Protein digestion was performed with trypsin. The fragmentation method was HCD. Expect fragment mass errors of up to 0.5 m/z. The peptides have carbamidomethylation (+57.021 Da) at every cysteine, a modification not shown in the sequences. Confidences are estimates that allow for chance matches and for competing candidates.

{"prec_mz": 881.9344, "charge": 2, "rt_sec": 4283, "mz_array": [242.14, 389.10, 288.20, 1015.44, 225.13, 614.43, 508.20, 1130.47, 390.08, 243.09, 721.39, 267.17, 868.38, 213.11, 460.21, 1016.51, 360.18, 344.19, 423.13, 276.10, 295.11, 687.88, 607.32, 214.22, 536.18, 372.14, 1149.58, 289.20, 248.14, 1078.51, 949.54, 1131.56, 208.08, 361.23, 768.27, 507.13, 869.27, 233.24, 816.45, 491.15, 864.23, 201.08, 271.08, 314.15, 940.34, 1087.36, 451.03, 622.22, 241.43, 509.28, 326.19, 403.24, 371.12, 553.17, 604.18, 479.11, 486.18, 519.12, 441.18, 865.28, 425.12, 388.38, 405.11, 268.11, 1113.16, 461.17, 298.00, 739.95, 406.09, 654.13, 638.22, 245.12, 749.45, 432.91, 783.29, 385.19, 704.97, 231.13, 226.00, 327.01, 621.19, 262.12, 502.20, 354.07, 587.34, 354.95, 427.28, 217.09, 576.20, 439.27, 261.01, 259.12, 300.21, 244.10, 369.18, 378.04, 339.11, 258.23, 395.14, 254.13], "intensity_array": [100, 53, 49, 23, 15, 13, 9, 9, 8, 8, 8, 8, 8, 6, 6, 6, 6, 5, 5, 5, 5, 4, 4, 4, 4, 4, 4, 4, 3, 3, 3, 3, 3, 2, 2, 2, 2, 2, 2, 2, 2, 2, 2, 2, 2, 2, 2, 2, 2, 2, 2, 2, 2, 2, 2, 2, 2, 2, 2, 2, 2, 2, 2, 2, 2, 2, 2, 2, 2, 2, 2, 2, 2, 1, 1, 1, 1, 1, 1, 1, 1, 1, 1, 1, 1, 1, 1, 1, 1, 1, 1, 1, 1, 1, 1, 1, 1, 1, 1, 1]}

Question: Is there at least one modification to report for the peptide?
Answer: No modification to report.

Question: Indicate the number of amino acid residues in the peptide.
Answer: A total of 14 residues.

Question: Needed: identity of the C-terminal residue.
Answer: It is arginine (R).

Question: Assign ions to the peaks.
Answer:
b2-17 225.13
b2 242.14
y2-17 271.08
y2 288.20
b3-17 372.14
b3 389.10
b3 13C 390.08
y4 460.21
y4 13C 461.17
a4 or y8(2+) 508.20
b4 536.18
y5 607.32
y10(2+) 614.43
y11(2+) 687.88
y6 721.39
y7 868.38
y7 13C 869.27
y8 1015.44
y8 13C 1016.51
y9 1130.47
y9 13C 1131.56

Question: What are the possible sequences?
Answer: IQFFPDFFNFGDLR [confident, 99%]

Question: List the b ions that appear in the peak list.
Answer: b2, b3 and b4.

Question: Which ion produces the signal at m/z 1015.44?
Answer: mz=1015.44; ion=y8; description=the last 8 residues (FFNFGDLR), charge 1+

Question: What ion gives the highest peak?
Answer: Ion: b2. m/z: 242.14. Corresponds to the first 2 residues (IQ), charge 1+.

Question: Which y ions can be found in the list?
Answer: y2, y4, y5, y6, y7, y8, y9, y10 and y11.